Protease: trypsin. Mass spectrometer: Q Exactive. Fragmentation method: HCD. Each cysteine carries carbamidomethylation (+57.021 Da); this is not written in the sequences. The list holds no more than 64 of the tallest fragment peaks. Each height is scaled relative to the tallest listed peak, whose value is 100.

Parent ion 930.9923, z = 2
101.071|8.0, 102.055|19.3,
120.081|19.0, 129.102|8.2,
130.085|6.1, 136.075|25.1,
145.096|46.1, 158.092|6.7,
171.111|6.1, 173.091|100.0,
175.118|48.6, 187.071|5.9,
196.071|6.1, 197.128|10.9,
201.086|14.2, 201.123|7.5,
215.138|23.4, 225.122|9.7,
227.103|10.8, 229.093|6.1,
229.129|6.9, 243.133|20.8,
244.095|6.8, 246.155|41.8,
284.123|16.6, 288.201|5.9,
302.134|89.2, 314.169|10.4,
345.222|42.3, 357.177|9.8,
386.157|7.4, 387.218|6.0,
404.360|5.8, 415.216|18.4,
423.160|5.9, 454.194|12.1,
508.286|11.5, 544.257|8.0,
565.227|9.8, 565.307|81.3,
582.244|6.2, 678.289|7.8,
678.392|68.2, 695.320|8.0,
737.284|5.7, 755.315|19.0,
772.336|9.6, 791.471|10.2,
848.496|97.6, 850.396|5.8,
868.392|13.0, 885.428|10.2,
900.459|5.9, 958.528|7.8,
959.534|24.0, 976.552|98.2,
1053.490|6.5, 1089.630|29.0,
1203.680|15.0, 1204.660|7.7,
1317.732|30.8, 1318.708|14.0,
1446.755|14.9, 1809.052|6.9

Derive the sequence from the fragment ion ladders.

From precursor m/z 930.9923 and charge 2+, the neutral mass comes to 1859.970 Da.

y series, C-terminal residue first, counted from water plus a proton (19.018):
y1 175.118: +156.100 = R
y2 246.155: +71.037 = A
y3 345.222: +99.067 = V
y4 508.286: +163.064 = Y
y5 565.307: +57.021 = G
y6 678.392: +113.085 = L/I
y7 791.471: +113.079 = L/I
y8 848.496: +57.025 = G
y9 976.552: +128.056 = Q
y10 1089.630: +113.078 = L/I
y11 1203.680: +114.050 = N
y12 1317.732: +114.052 = N
y13 1446.755: +129.023 = E
Delta mass, final y ion to intact peptide (MH+): 414.22 = unidentified residues

b ladder, read from the N-terminal end, beginning with a proton (1.007):
b2 173.091: +172.084 = a mass that would fit A + T
b3 302.134: +129.043 = E
b4 415.216: +113.082 = L/I
b5 544.257: +129.041 = E
b7 772.336: +228.079 = a mass that would fit M + P, or N + N
b8 885.428: +113.092 = L/I

Sequence with mass gaps: [172.084]ELENNLQGLLGYVAR. Mass does not tell L from I, so L stands for either.

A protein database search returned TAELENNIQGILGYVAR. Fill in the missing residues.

TA accounts for the 172.084 gap (calc. 172.085).
Peptide mass: 1859.974 Da (calculated).

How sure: 99%
Peak identities: immonium Q = 101.07; immonium E = 102.06; immonium Y = 136.08; a2 = 145.10; y1-NH3 = 158.09; GI internal = 171.11; b2 = 173.09; y1 = 175.12; AE internal = 201.09; EL-CO internal = 215.14; EL-H2O internal = 225.12; NN internal = 229.09; y2-NH3 = 229.13; EL internal = 243.13; y2 = 246.16; b3-H2O = 284.12; b3 = 302.13; AEL internal = 314.17; y3 = 345.22; LEN internal = 357.18; b4 = 415.22; y4 = 508.29; b5 = 544.26; y5 = 565.31; y6 = 678.39; b7-NH3 = 755.32; b7 = 772.34; y7 = 791.47; y8 = 848.50; b8-NH3 = 868.39; b8 = 885.43; y9-NH3 = 959.53; y9 = 976.55; b10-NH3 = 1053.49; y10 = 1089.63; y11 = 1203.68; y12 = 1317.73; y13 = 1446.76